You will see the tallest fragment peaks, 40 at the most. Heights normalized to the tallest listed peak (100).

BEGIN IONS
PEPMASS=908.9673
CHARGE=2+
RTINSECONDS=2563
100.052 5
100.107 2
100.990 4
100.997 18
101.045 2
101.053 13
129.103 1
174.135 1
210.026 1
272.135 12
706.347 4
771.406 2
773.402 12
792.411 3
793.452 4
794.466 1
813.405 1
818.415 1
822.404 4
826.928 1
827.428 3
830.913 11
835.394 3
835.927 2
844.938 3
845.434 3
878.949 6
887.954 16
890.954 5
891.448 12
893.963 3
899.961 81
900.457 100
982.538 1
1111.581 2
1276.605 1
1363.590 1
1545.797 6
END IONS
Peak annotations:
706.347	y7
835.394	y8
1276.605	y12
1545.797	y14
773.402	y14++
830.913	y15++
272.135	b2
982.538	b8
1111.581	b9
792.411	b14++
835.927	b15++
822.404	y15-NH3++
826.928	b15-H2O++
827.428	b15-NH3++
899.961	prec-H2O++
900.457	prec-NH3++
Likeliest peptide: RDLRAQLEEASSARSQ (very likely)
Modified residues: none; Theoretical neutral mass: 1815.9187 Da; Intensity explained: 70%; Bond coverage: 7 of 15; Protein match: Alpha-internexin (INA, Q16352); Species: Homo sapiens; Measured neutral mass: 1815.920 Da; Stretches of unproven order: L3-R4, A5-E8, A10-R14

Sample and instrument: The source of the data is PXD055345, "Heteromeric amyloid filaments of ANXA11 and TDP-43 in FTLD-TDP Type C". In terms of species, the sample is from Homo sapiens. Sarkosyl-insoluble filaments, HFIP disassembly, urea, reduction/alkylation, chymotrypsin digestion, STAGE-tip fractionation (5-60% MeCN), nanoLC C18, Q Exactive Plus, DDA top15. Sample conditions: material: prefrontal cortex, sarkosyl-insoluble filament extract; clinical group: FTLD-TDP type C; extract: sarkosyl-insoluble, chymotrypsin digest; fraction: 3. Peptides were produced with chymotrypsin as the protease. Note that the data were acquired on Q Exactive Plus with HCD fragmentation.